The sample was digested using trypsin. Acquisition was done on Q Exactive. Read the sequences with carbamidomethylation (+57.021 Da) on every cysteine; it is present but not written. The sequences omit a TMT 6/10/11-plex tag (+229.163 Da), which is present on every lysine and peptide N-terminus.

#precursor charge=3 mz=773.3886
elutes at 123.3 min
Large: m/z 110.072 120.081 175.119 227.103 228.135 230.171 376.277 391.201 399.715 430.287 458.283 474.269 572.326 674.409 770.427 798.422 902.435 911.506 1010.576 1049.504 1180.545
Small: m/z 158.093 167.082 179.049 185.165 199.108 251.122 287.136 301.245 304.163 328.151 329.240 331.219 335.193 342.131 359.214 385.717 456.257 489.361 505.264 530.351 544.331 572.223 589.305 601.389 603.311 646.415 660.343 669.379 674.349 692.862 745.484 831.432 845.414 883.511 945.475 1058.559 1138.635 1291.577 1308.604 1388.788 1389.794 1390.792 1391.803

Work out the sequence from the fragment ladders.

Precursor at m/z 773.3886 and 3+, hence neutral mass 2317.144 Da.

y ladder, starting at 19.018 for water plus a proton, read from the C-terminus:
y1 175.119: +156.101 = R
y2 304.163: +129.044 = E
y4 474.269: +170.106 = possibly A + V, or G + L/I
y5 603.311: +129.042 = E
y6 674.349: +71.038 = A
y8 845.414: +171.065 = possibly G + N
y9 902.435: +57.021 = G
y10 1049.504: +147.069 = F
y11 1180.545: +131.041 = M
y12 1308.604: +128.059 = Q
The whole peptide (MH+) lies 1009.55 above the last y ion, matching a gap of unknown composition

b ladder from the N-terminus, baseline proton = 1.007:
b1 329.240: +328.233 = V with the terminal +229.16
b2 458.283: +129.043 = E
b3 572.326: +114.043 = N
b4 669.379: +97.053 = P
b5 798.422: +129.043 = E
b6 911.506: +113.084 = L/I
b7 1010.576: +99.070 = V
b8 1138.635: +128.059 = Q

Together the steps give VENPELVQMFG[171.065]AE[170.106]ER, with each open stretch written as its mass. L = Leu or Ile.

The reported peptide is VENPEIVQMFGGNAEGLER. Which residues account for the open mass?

The gap of 171.065 is GN, calculated 171.064.
The gap of 170.106 is GL, calculated 170.106.
Peptide mass: 2317.158 Da (calculated).

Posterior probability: 0.99
What each peak is:
b5: 798.422
b3: 572.326
b6: 911.506
whole tag: 230.171
y9: 902.435
y10: 1049.504
y1: 175.119
imm F: 120.081
a2: 430.287
y4: 474.269
b2: 458.283
y11: 1180.545
a5: 770.427
b7: 1010.576
internal PE: 227.103
internal VQ: 228.135
a6: 883.511
y8: 845.414
b1: 329.240
y6: 674.349
y12-NH3: 1291.577
internal PE-CO: 199.108
y5: 603.311
y12: 1308.604
a3: 544.331
a1: 301.245
y4-H2O: 456.257
b4: 669.379
y2-NH3: 287.136
b8: 1138.635
y2: 304.163
y1-NH3: 158.093
Probable second peptide in the scan: ETELENLLK, charge 2, m/z 773.95; its peaks: y1 376.277, y2 489.361, b3 589.305, b5 831.432, b6 945.475, b7 1058.559